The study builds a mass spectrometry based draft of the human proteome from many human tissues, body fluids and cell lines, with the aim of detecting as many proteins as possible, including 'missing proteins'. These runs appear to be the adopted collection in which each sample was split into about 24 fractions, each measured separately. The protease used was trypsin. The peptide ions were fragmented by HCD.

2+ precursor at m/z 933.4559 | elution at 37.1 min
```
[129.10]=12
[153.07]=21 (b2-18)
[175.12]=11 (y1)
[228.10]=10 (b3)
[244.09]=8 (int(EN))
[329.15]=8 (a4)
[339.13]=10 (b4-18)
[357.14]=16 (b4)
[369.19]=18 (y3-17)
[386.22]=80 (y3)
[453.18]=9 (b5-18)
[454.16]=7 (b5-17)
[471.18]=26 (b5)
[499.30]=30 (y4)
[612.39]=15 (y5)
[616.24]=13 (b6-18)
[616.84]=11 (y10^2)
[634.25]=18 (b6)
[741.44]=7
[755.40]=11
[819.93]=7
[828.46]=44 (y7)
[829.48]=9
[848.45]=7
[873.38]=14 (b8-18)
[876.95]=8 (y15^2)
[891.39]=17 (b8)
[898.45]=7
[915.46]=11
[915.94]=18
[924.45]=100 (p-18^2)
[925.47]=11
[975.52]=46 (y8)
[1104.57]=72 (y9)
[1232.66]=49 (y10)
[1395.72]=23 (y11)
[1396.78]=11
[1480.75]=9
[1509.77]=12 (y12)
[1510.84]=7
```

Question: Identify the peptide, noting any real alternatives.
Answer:
* (ac)-AGGENYKEFSELLPNR | 0.99

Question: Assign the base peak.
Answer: Assignment for m/z 924.45: p-18^2, i.e. the whole peptide after loss of water.